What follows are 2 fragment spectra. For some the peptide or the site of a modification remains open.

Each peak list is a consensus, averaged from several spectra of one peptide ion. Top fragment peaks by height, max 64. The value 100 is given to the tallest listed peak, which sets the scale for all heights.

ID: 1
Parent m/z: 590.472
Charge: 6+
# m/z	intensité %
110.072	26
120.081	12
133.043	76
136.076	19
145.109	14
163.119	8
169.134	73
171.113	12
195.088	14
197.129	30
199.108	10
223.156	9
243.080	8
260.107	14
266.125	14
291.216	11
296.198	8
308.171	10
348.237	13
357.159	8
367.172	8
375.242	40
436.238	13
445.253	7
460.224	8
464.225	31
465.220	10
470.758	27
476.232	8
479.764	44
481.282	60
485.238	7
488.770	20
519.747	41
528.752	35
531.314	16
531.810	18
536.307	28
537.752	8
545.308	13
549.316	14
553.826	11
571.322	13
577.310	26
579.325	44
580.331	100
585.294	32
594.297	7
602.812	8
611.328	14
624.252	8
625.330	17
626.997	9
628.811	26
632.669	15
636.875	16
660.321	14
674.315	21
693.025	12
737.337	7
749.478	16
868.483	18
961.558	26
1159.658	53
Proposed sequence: [+144.1021]-QK[+144.1021]S[+79.9663]TSSSLC[+57.0215]PVVC[+57.0215]PTAGHIPTPDK[+144.1021]EGK[+144.1021]
Certainty: 0.30
Competing matches: [+144.1021]-QK[+144.1021]STS[+79.9663]SSLC[+57.0215]PVVC[+57.0215]PTAGHIPTPDK[+144.1021]EGK[+144.1021] (prob. 0.25); [+144.1021]-QK[+144.1021]STSS[+79.9663]SLC[+57.0215]PVVC[+57.0215]PTAGHIPTPDK[+144.1021]EGK[+144.1021] (prob. 0.25); [+144.1021]-QK[+144.1021]ST[+79.9663]SSSLC[+57.0215]PVVC[+57.0215]PTAGHIPTPDK[+144.1021]EGK[+144.1021] (prob. 0.15)
Localization is not certain.
Source protein: Guanine nucleotide exchange factor for Rab-3A (Rab3il1, Q8VDV3)
Fragment assignments under the best match: y8(2+) = 580.331 | immonium C(cam) = 133.043 | int. PV-CO = 169.134 | y6(2+) = 481.282 | y8 = 1159.658 | y14(3+) = 579.325 | y4(2+) = 375.242 | b7-H2O(2+) = 528.752 | b8-H2O(2+) = 585.294 | int. PTAGH = 464.225 | int. PV = 197.129 | y6 = 961.558 | int. PTAGHI = 577.310 | immonium H = 110.072 | b9(2+) = 674.315 | b7-H3PO4(2+) = 488.770 | y7(2+) = 531.810 | y14(2+) = 868.483 | b9-H3PO4(2+) = 625.330 | y4 = 749.478 | y9(2+) = 636.875 | y15(3+) = 632.669 | int. GH = 195.088 | int. VC[+57.0215] = 260.107 | int. AGH = 266.125 | tag ion = 145.109 | y8-H2O(2+) = 571.322 | b8-H3PO4(2+) = 545.308 | y2 = 348.237 | int. PT-CO = 171.113 | y1 = 291.216 | int. PT = 199.108 | int. GHI = 308.171 | int. C[+57.0215]PV = 357.159 | int. PVV = 296.198 | int. TAGH = 367.172 | b6-H2O(2+) = 485.238 | b6-H3PO4(2+) = 445.253 | b8(2+) = 594.297

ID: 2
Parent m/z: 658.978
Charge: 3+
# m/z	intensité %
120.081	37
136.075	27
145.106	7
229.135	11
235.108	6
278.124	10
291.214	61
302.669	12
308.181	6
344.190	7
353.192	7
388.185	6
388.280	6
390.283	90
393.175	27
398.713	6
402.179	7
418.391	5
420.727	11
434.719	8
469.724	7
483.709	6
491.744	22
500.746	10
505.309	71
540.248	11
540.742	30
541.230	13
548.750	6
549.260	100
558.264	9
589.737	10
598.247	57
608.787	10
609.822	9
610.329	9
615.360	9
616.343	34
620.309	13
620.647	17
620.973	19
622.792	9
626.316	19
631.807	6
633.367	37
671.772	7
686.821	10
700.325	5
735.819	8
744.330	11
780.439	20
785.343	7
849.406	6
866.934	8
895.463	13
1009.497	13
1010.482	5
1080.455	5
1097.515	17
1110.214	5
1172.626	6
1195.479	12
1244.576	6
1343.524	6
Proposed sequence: [+144.1021]-SRS[+79.9663]FTYNDFQDVK[+144.1021]
Certainty: 0.55
Competing matches: [+144.1021]-S[+79.9663]RSFTYNDFQDVK[+144.1021] (prob. 0.45)
Localization is not certain.
Source protein: Regulator of G-protein signaling 18 (Rgs18, Q99PG4)
Fragment assignments under the best match: b8-H3PO4(2+) = 549.260 | y2 = 390.283 | y3 = 505.309 | y1 = 291.214 | b8(2+) = 598.247 | immonium F = 120.081 | y4 = 633.367 | y4-NH3 = 616.343 | b7(2+) = 540.742 | b5-H2O(2+) = 393.175 | immonium Y = 136.075 | b7-H3PO4(2+) = 491.744 | y5 = 780.439 | p-H3PO4(3+) = 626.316 | b8-H3PO4 = 1097.515 | y6 = 895.463 | y7 = 1009.497 | b4-H3PO4(2+) = 302.669 | b8 = 1195.479 | b11-H3PO4(2+) = 744.330 | b3-H3PO4(2+) = 229.135 | b10-H3PO4(2+) = 686.821 | b8-NH3(2+) = 589.737 | b3(2+) = 278.124 | y4-H2O = 615.360 | b9-H3PO4(2+) = 622.792 | b6-H3PO4(2+) = 434.719 | b10(2+) = 735.819 | b5-H2O = 785.343 | b5-H3PO4(2+) = 353.192 | b9(2+) = 671.772 | b5(2+) = 402.179 | tag ion = 145.106 | b9-H3PO4 = 1244.576 | b6(2+) = 483.709 | y4-H2O(2+) = 308.181 | b7 = 1080.455

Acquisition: The origin of the sample is Mus musculus. MS/MS fragmentation: HCD.